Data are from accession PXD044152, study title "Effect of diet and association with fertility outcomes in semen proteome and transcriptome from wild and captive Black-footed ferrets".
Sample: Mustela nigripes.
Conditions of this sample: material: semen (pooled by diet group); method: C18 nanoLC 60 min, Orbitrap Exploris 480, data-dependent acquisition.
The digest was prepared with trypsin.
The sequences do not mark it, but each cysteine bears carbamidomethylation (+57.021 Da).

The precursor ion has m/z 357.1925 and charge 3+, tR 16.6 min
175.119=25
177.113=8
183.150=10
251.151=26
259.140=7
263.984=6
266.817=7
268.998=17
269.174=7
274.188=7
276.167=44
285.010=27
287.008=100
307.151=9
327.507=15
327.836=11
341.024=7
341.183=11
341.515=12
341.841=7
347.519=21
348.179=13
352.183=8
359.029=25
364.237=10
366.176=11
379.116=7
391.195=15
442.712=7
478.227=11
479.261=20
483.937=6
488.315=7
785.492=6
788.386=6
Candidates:
1. LHIDISDTR, probability 0.99
Modified residues: none | Formula: C45H76N14O16 | Precursor mass error: -0.7 ppm | Share of listed intensity explained: 32% | Bond coverage: 7 of 8 | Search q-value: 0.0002 | Protein: Zonadhesin (ZAN, A0A8U0UYF9) | Protein positions: 2340-2348 | Observed mass: 1068.556 Da | Residues the ladder does not order: L1-H2
Fragment ions: 276.167 y2, 251.151 b2, 175.119 y1, 479.261 b4, 391.195 y3, 366.176 internal HID, 478.227 y4, 364.237 b3, 259.140 y2-NH3